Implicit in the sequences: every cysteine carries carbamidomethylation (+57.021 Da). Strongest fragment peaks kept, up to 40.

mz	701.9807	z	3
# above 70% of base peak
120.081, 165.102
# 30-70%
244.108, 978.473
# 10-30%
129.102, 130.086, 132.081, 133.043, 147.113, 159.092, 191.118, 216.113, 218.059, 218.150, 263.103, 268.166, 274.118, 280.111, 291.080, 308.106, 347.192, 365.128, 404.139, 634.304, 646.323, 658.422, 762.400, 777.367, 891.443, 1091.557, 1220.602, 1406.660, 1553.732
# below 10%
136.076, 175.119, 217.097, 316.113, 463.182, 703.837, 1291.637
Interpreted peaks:
y1 +K 147.113
y2 +A 218.150
y3 +E 347.192
y6 +GTE 634.304
y7 +K 762.400
y8 +E 891.443
y9 +S 978.473
y10 +L 1091.557
y11 +E 1220.602
y12 +A 1291.637
y12 2+ 646.323
y13 +D 1406.660
y13 2+ 703.837
y14 +F 1553.732
y14 2+ 777.367
b2 +FC 308.106
b3 +G 365.128
y1-H2O 129.102
y1-NH3 130.086
a2 280.111
GW-CO internal 216.113
CG internal 218.059
GW internal 244.108
FD internal 263.103
DAE internal 316.113
CGW internal 404.139
FDAE internal 463.182
imm. F 120.081
imm. C(cam) 133.043
imm. W 159.092
Match: FCGWFDAELSEKGTEEAK, probability 0.99
Modifications: only the fixed ones; Molecular formula: C93H134N22O32S; Organism: Homo sapiens; Observed mass: 2102.920 Da

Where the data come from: The biological source of the sample is Homo sapiens. Experimental condition: clinical group: histologically normal; time: fetal; material: heart; extract: basic reversed-phase peptide fractionation; method: basic reversed-phase fractionation, LTQ Orbitrap Elite; fraction: 06. Protease used: trypsin. Fragmented by HCD.